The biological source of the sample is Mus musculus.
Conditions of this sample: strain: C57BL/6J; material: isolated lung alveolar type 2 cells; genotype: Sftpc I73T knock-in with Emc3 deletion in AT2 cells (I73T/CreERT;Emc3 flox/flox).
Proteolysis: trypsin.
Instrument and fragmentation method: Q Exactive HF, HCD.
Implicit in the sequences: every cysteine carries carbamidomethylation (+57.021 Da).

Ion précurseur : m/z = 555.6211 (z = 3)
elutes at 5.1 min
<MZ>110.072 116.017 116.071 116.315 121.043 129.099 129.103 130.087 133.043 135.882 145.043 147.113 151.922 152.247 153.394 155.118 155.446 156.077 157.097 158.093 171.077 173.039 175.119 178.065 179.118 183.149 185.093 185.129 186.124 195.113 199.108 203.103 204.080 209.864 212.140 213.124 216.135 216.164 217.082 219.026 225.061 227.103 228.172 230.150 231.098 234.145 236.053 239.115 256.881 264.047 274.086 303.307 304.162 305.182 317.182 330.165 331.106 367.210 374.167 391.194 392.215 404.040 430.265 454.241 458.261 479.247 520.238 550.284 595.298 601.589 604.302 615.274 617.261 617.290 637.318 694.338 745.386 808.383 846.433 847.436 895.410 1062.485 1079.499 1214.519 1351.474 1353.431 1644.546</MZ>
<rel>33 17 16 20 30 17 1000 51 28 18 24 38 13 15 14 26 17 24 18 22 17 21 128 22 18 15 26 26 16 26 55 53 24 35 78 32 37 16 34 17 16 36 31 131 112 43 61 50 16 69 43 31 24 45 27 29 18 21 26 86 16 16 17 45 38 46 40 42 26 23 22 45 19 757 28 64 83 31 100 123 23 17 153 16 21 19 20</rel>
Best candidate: KTEVKPSSNGSASSASK (99%)
Chemical formula: C67H117N21O28
Calculated mass: 1663.8377 Da
Matched intensity: 40%
Bond coverage: 13 of 16
Organism: Mus musculus
Order taken from the database: K1-T2, E3-V4, P6-S7
Identified fragments: 147.11 = y1 +K, 234.15 = y2 +S, 305.18 = y3 +A, 392.22 = y4 +S, 479.25 = y5 +S, 550.28 = y6 +A, 637.32 = y7 +S, 694.34 = y8 +G, 808.38 = y9 +N, 895.41 = y10 +S, 1079.50 = y12 +PS, 604.30 = y13++ +K, 230.15 = b2 +KT, 458.26 = b4 +EV, 129.10 = y1-H2O, 130.09 = y1-NH3, 216.14 = y2-H2O, 595.30 = y13-H2O++, 212.14 = b2-H2O, 213.12 = b2-NH3, 430.27 = a4